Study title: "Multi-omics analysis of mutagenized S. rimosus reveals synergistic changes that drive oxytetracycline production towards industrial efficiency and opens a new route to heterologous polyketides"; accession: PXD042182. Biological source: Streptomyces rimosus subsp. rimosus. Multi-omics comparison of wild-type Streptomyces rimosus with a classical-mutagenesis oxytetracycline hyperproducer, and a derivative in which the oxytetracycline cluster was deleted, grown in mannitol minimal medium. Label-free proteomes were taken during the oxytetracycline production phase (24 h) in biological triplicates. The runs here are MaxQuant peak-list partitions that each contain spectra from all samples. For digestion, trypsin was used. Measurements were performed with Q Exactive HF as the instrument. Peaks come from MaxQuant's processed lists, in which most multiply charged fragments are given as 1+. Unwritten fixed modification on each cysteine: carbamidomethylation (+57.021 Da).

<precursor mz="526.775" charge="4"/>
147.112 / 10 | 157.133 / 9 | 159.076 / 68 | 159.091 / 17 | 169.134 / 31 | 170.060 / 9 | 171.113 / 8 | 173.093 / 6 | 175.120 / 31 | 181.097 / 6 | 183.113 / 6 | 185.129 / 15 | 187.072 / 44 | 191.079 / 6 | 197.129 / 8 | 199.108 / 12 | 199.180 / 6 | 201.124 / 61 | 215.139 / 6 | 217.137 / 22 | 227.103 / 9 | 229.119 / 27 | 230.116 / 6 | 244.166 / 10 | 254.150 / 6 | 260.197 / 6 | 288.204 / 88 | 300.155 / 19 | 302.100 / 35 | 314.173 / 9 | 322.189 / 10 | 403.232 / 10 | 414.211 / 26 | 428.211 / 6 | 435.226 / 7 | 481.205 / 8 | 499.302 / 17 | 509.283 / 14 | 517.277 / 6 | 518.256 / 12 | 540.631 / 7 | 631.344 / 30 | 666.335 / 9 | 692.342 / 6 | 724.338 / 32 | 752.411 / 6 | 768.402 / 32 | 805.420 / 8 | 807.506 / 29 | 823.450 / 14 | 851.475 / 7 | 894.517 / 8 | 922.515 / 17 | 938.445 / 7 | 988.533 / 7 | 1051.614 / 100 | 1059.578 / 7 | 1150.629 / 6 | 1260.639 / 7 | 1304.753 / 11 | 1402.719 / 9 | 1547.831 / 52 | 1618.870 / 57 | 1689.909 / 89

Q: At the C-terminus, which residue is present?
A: R (arginine).

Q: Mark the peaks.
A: internal IA-CO 157.13, a2 159.08, internal AV 171.11, y1 175.12, internal IA 185.13, b2 187.07, internal DI-CO 201.12, internal DI 229.12, y2 288.20, internal ADI 300.16, b3 302.10, y3 403.23, internal HLDD 481.21, y4 518.26, y5 631.34, y6 768.40, y11 1304.75, y14 1547.83, y15 1618.87, y16 1689.91

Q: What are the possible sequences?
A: {"DADIAAGADRPLAVHLDDLR": 0.99}

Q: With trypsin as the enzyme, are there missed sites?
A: Zero.

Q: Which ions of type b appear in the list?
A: b2 and b3.

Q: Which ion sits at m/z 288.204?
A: At m/z 288.204: y2, corresponding to the last 2 residues (LR), charge 1+.